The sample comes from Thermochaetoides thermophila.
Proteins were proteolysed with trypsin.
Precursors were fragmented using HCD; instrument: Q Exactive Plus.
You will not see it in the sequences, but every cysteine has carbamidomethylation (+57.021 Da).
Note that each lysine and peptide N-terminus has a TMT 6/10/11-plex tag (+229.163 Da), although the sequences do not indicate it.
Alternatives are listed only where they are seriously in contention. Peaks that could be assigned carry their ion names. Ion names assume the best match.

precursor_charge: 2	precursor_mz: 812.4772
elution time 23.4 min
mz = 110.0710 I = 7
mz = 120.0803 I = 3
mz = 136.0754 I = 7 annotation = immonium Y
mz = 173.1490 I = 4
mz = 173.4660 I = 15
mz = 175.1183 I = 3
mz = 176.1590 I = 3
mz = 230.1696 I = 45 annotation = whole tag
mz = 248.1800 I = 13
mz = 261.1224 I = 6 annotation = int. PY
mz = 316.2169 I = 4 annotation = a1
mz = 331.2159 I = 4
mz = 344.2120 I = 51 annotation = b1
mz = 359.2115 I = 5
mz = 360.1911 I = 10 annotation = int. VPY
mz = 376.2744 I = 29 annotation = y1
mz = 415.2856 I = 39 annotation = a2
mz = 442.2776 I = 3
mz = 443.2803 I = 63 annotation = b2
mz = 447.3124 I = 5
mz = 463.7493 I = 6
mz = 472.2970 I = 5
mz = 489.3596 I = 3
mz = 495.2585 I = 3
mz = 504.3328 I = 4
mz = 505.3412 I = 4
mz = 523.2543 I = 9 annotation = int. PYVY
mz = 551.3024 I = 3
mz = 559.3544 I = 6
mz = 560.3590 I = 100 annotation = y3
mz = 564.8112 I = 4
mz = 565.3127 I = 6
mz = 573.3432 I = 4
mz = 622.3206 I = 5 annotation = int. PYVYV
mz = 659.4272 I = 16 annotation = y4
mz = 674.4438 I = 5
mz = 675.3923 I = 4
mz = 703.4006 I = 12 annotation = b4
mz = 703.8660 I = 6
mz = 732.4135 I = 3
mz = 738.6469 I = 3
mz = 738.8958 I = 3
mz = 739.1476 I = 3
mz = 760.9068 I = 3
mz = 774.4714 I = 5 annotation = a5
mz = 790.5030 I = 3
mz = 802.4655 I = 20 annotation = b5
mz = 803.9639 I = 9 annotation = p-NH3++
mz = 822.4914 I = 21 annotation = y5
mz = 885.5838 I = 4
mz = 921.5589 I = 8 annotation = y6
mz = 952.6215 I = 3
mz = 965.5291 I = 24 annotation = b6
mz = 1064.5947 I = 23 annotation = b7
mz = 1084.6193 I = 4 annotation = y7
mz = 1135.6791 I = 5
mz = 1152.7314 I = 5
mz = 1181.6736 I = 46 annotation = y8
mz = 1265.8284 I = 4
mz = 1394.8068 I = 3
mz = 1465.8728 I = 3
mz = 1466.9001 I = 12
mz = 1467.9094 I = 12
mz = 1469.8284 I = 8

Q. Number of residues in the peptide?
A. The peptide is 10 residues long.

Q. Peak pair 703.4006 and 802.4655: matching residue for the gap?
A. Spacing 99.0649 -> valine (V), residue mass 99.0684.

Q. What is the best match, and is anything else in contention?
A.
1. NVPYVYVPSK 99%

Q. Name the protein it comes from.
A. H/ACA ribonucleoprotein complex subunit 2 (CTHT_0066810, G0SGM0, Chaetomium thermophilum), residues 76 to 85.

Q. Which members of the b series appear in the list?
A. b1, b2, b4, b5, b6 and b7.